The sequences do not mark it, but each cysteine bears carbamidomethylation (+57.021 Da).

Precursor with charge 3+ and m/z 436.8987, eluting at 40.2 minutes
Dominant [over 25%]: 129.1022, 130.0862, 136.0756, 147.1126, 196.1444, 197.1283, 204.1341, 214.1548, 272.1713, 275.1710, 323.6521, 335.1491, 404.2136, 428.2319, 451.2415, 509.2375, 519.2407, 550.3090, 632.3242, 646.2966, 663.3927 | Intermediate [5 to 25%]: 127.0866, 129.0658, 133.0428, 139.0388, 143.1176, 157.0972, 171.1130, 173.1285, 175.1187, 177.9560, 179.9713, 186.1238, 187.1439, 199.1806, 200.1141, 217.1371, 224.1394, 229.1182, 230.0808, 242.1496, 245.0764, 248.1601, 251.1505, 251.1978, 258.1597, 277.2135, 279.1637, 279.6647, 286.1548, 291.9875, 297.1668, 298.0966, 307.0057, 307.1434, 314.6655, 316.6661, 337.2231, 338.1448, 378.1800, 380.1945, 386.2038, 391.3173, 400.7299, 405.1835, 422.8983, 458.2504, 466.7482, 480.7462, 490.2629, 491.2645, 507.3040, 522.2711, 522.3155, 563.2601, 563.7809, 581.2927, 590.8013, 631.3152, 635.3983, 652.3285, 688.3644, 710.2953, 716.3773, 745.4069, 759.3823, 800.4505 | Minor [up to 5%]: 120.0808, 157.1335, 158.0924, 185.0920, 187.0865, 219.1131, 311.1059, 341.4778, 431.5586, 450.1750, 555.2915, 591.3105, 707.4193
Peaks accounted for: 147.1126: y1 | 248.1601: y2 | 509.2375: y4 | 646.2966: y5 | 323.6521: y5^2+ | 759.3823: y6 | 380.1945: y6^2+ | 555.2915: y10^2+ | 200.1141: b1 | 297.1668: b2 | 451.2415: b4 | 550.3090: b5 | 663.3927: b6 | 800.4505: b7 | 400.7299: b7^2+ | 480.7462: b8^2+ | 129.1022: y1-H2O | 130.0862: y1-NH3 | 522.3155: a5 | 635.3983: a6 | 133.0428: immonium C(cam)
Ranking:
1. [+43.0058]-RPPGVLHCTTK (prob. 75%)
Neutral mass: 1307.674 Da

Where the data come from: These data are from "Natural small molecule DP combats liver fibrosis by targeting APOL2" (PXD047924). Sample from Homo sapiens. Experimental condition: strain: LX-2; material: hepatic stellate cells (live-cell labeling); comparison: 20 µM DP-PT probe versus 20 µM DP-PT probe plus 100 µM DP. Digestion: trypsin. Acquisition details: instrument Q Exactive, fragmentation HCD.